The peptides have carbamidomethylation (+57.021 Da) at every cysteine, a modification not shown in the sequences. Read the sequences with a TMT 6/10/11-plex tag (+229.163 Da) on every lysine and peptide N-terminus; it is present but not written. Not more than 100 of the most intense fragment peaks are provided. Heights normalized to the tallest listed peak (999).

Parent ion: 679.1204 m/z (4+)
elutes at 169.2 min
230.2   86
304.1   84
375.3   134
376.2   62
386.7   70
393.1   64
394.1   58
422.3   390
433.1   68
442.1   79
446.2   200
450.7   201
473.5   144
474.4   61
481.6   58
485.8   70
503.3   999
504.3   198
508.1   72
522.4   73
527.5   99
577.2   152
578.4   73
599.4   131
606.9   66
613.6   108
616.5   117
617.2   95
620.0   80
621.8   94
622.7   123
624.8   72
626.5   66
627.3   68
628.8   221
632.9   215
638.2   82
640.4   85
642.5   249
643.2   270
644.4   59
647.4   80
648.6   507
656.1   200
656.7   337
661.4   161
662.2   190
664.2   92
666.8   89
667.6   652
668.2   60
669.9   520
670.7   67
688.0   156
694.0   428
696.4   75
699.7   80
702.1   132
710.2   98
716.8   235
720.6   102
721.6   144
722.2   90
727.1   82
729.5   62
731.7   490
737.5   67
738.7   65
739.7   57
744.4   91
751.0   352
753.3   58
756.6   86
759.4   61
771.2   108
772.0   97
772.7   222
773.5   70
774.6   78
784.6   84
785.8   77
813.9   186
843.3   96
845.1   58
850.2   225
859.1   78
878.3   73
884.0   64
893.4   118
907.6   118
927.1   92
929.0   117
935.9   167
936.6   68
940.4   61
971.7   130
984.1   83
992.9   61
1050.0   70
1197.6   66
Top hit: AQDVEAGDGTTSVVIIAGALLGAAER (confidence 0.99)
PTMs: only the fixed ones; Monoisotopic mass: 2712.4497 Da; Precursor error: +1.0 ppm; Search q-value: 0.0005; Taxon: Paratrimastix pyriformis
Peak identities:
| m/z | ion |
|---|---|
| 304.1 | y2 |
| 375.3 | y3 |
| 422.3 | b6^2 |
| 446.2 | y4 |
| 503.3 | y5 |
| 504.3 | y5 M+1 |
| 599.4 | y6-NH3 |
| 616.5 | y6 |
| 627.3 | y13^2 |
| 643.2 | b4 |
| 644.4 | b4 M+1 |
| 720.6 | y15^2 |
| 729.5 | y7 |
| 744.4 | a5 |
| 771.2 | y16^2 |
| 843.3 | b6 |
| 850.2 | y18^2 |
| 893.4 | b16^2 |
| 907.6 | y19^2 |
| 929.0 | b17^2 |
| 935.9 | y20^2 |
| 971.7 | y21^2 |
| 984.1 | b19-H2O^2 |

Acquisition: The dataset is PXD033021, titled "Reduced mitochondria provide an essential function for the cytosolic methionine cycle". The sample material stems from Paratrimastix pyriformis. Experimental condition: material: cells; tmt channels: differential centrifugation subcellular fractions (LOPIT). For digestion, trypsin was used. Instrument: Orbitrap Fusion (fragmentation by CID). Fragment masses are of low resolution, good to about 0.5 m/z.